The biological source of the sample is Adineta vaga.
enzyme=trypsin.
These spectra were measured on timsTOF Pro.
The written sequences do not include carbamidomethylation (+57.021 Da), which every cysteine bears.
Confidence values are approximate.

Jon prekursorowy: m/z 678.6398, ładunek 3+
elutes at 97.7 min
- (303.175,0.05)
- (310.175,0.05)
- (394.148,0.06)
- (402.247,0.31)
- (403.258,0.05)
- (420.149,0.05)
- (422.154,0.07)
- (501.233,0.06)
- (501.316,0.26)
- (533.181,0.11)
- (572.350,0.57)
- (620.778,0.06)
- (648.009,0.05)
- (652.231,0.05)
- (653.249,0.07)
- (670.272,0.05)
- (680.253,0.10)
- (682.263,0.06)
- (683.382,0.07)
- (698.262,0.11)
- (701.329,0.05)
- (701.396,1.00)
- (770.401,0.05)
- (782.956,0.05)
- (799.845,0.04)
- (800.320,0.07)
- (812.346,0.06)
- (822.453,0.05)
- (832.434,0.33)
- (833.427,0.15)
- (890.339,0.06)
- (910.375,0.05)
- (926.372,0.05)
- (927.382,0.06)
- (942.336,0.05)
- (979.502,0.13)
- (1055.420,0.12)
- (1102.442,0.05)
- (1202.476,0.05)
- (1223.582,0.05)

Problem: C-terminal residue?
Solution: R (arginine).

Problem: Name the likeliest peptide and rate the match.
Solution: EYEEFLDEFMEAVVQR (0.99)

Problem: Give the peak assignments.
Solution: 303.175 (y2); 402.247 (y3); 422.154 (b3); 501.316 (y4); 533.181 (b4-H2O); 572.350 (y5); 670.272 (a5); 680.253 (b5-H2O); 683.382 (y6-H2O); 698.262 (b5); 701.396 (y6); 832.434 (y7); 926.372 (b7); 927.382 (b7 M+1); 979.502 (y8); 1055.420 (b8); 1202.476 (b9); 1223.582 (y10)

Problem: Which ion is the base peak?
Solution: What appears at m/z 701.396 is y6, namely the last 6 residues (EAVVQR), charge 1+.

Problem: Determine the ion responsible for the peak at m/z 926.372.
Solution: The m/z 926.372 peak is b7, meaning the first 7 residues (EYEEFLD), charge 1+.

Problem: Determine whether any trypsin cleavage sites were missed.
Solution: Count: 0.